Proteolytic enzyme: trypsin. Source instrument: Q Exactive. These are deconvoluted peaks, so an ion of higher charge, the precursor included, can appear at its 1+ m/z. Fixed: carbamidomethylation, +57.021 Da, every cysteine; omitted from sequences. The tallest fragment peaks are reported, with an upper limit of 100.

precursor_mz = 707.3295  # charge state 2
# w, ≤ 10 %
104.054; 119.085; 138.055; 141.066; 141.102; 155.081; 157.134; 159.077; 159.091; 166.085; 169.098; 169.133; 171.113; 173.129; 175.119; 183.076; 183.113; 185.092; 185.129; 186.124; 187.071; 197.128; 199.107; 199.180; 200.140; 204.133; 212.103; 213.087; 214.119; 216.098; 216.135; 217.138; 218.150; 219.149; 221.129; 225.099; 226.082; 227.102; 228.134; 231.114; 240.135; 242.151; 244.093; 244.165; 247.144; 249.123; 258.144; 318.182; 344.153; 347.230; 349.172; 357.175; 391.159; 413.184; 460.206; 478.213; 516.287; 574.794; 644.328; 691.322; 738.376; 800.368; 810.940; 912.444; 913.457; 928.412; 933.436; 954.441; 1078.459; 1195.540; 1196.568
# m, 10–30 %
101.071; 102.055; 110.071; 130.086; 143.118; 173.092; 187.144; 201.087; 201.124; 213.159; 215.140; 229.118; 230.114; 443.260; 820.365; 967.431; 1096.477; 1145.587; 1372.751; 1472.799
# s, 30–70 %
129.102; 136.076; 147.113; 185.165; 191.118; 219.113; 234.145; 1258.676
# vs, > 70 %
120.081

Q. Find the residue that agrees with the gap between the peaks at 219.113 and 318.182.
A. Delta = 99.069; match: valine (V) (residue mass 99.068).

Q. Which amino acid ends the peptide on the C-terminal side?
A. Lysine, symbol K.

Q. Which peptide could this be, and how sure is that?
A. AFVEFENVEDSK
Confidence in the match: almost certain

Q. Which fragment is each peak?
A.
* 147.113 = y1
* 234.145 = y2
* 349.172 = y3
* 478.213 = y4
* 691.322 = y6
* 820.365 = y7
* 967.431 = y8
* 1096.477 = y9
* 1195.540 = y10
* 219.113 = b2
* 318.182 = b3
* 129.102 = y1-H2O
* 130.086 = y1-NH3
* 216.135 = y2-H2O
* 460.206 = y4-H2O
* 1078.459 = y9-H2O
* 191.118 = a2
* 391.159 = internal-FEN
* 102.055 = imm(E)
* 120.081 = imm(F)

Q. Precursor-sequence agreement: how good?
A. A theoretical m/z of 707.3303 puts the error at -1.1 ppm.

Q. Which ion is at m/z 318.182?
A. For m/z 318.182, the assignment is b3: the first 3 residues (AFV), charge 1+.

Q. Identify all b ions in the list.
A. b2 and b3.

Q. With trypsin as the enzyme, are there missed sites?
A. No, none.